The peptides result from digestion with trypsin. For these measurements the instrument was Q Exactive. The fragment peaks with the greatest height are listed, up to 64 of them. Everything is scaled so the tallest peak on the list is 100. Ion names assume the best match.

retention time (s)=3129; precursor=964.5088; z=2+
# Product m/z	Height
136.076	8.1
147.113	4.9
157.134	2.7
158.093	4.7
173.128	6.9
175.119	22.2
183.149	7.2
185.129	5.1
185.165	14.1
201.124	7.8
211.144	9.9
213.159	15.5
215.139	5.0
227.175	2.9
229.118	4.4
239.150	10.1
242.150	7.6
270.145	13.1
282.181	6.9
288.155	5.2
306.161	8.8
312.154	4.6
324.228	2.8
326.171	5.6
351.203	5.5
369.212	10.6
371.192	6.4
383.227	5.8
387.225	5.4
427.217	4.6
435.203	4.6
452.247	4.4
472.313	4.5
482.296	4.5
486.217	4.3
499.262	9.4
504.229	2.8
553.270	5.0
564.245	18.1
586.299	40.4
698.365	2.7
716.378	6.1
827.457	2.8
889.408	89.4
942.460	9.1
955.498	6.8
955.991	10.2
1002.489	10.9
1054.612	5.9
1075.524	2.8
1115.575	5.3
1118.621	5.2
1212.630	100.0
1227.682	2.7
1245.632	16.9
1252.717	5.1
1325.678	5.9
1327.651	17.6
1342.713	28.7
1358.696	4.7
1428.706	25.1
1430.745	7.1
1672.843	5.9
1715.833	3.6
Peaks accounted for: y1 at 175.119, y4 at 586.299, y8 at 1075.524, y10 at 1245.632, y11 at 1358.696, y14 at 1672.843, b4 at 499.262, b11 at 1227.682, b12 at 1342.713, y1-NH3 at 158.093, b2-NH3 at 239.150, b5-NH3 at 553.270, b12-NH3 at 1325.678, parent-H2O 2+ at 955.498, parent-NH3 2+ at 955.991, int AIG at 242.150, int EAIG at 371.192, imm Y at 136.076
Likeliest peptide: VRNEAIGLNFIDTYFR 99%
Chemical formula: C88H134N24O25
Mass error: +4.1 ppm
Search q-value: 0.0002